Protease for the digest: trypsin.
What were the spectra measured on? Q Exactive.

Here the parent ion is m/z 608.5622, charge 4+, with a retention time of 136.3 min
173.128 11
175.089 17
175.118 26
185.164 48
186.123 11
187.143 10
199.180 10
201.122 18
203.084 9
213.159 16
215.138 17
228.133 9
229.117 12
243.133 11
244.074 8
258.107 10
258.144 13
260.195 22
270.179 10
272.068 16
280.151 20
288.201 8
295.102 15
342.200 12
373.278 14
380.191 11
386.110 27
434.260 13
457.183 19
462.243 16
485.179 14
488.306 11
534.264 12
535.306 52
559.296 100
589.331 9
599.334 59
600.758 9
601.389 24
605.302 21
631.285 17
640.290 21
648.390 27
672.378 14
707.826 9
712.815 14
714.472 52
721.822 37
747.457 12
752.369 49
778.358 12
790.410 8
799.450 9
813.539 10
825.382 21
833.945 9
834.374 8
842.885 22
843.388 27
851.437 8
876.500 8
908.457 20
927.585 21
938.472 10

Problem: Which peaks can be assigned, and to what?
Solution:
m/z 260.20: y2
m/z 434.26: y4
m/z 535.31: y5
m/z 648.39: y6
m/z 747.46: y7
m/z 876.50: y8
m/z 243.13: b2
m/z 380.19: b3
m/z 640.29: b10^2+
m/z 721.82: b11^2+
m/z 778.36: b12^2+
m/z 842.89: b13^2+
m/z 631.29: b10-H2O^2+
m/z 712.82: b11-H2O^2+
m/z 834.37: b13-NH3^2+
m/z 215.14: a2
m/z 342.20: IEV internal
m/z 843.39: b13^2+ 13C

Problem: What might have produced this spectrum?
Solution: EIHQDWANREYIEVITSSIK
ID confidence: secure, 99%
Probably co-isolated: AMSGLVEGTAGVFANSWK/3 at m/z 608.97, with b2 203.08, y4 534.26, y5 605.30, y6 752.37, y7 851.44, y8 908.46